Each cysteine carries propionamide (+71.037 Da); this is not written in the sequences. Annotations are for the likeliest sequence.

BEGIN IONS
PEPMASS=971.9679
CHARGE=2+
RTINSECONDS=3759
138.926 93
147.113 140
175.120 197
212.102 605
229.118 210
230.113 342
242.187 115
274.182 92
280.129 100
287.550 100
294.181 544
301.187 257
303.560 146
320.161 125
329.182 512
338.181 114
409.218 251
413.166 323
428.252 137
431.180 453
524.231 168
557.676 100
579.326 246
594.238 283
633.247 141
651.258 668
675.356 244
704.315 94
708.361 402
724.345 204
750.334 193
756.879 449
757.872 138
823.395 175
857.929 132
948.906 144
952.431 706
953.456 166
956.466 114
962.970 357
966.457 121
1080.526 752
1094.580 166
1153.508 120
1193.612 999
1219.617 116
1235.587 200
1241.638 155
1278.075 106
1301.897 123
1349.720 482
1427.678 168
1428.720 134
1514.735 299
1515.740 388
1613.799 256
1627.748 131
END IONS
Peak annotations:
y_1 +R 175.120
y_2 +Y 338.181
y_3 +A 409.218
y_5 +GI 579.326
y_6 +E 708.361
y_7 +D 823.395
y_8 +E 952.431
y_9 +K 1080.526
y_10 +L 1193.612
y_12 +GV 1349.720
y_12(2+) 675.356
y_13(2+) +Y 756.879
y_15(2+) +SD 857.929
b_2 +[Formyl]-LS 229.118
b_4 +SD 431.180
b_5 +Y 594.238
b_6 +G 651.258
b_7 +V 750.334
b_11 1235.587
b_4-H2O 413.166
b_6-H2O 633.247
precursor-H2O(2+) 962.970
internal LK 242.187
internal YGV 320.161
Likeliest peptide: [Formyl]-LSSDYGVLKEDEGIAYR, 85%
Molecular formula: C85H131N21O31
Precursor mass error: -5.5 ppm
Explained intensity: 56%
Cleavages seen: 13 of 16
Protein match: Peroxiredoxin-2 (PRDX2, Q9BGI3)
Protein's organism: Bos taurus
Residues whose order the peaks leave open: L1-S2, S3-D4, G13-I14

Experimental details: The sample material stems from Bos taurus. The sample: strain: German Holstein; material: kidney cortex and medulla; medium: total mixed ration, 15% crude protein. Enzymatic digestion was performed using trypsin. The instrument in this experiment was Q Exactive HF.